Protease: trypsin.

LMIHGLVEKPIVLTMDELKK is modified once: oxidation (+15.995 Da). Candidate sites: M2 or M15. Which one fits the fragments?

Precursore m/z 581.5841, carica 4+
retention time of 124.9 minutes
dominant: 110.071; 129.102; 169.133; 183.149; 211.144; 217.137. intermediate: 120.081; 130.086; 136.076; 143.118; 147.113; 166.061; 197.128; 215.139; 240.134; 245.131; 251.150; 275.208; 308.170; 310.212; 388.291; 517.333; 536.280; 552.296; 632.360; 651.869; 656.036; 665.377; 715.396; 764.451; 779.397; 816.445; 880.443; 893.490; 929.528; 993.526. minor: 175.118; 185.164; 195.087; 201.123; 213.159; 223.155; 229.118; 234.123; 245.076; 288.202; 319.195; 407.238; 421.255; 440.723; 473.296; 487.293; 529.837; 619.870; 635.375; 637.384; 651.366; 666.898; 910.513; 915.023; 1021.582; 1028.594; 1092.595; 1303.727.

On the basis of b_2+ at 245.131, y_7+ at 880.443 and y_8+ at 993.526, the site that fits is M15, not M2. The location is M15: LMIHGLVEKPIVLTM(ox)DELKK.

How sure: secure
Peak annotations:
* 147.113 = y_1+
* 275.208 = y_2+
* 388.291 = y_3+
* 517.333 = y_4+
* 632.360 = y_5+
* 779.397 = y_6+
* 880.443 = y_7+
* 440.723 = y_7++
* 993.526 = y_8+
* 1092.595 = y_9+
* 651.869 = y_11++
* 915.023 = y_16++
* 656.036 = y_17+++
* 245.131 = b_2+
* 552.296 = b_5+
* 665.377 = b_6+
* 764.451 = b_7+
* 893.490 = b_8+
* 1021.582 = b_9+
* 129.102 = y_1-H2O+
* 130.086 = y_1-NH3+
* 308.170 = y_5-NH3++
* 715.396 = y_6-CH4SO+
* 816.445 = y_7-CH4SO+
* 929.528 = y_8-CH4SO+
* 1028.594 = y_9-CH4SO+
* 619.870 = y_11-CH4SO++
* 217.137 = a_2+
* 637.384 = a_6+
* 310.212 = int PIV
* 407.238 = int HGLV
* 421.255 = int IHGL
* 110.071 = imm. H